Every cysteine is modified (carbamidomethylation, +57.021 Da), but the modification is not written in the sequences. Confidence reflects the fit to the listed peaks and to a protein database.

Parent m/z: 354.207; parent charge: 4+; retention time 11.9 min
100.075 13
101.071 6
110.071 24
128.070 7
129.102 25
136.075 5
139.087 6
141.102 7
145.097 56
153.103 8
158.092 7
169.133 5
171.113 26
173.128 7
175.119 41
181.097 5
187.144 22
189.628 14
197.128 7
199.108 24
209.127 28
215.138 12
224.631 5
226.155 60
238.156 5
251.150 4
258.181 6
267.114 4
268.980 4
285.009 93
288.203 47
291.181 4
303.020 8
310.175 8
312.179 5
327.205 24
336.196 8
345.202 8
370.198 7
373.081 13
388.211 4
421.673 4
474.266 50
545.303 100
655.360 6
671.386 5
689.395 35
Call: KLQELAEKGELR, fairly confident, 90%
Chemical formula: C61H108N18O20; Calculated monoisotopic mass: 1412.7987 Da; Share of listed intensity explained: 21%; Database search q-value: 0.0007; Source protein: Trafficking kinesin-binding protein 1 (TRAK1, Q9UPV9); Species: Homo sapiens; Stretches of unproven order: K1-K8
Fragment matches: 175.119 = y1, 288.203 = y2, 209.127 = y3 2+, 474.266 = y4, 158.092 = y1-NH3, 101.071 = imm(Q)

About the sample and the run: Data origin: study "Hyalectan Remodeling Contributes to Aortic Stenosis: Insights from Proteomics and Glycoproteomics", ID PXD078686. The biological source of the sample is Homo sapiens. Experimental condition: material: aortic valve leaflet; extract: 4 M guanidine hydrochloride extract (core matrisome), deglycosylated. Proteins were digested with trypsin. Tandem mass spectra were obtained on Q Exactive HF by means of HCD fragmentation.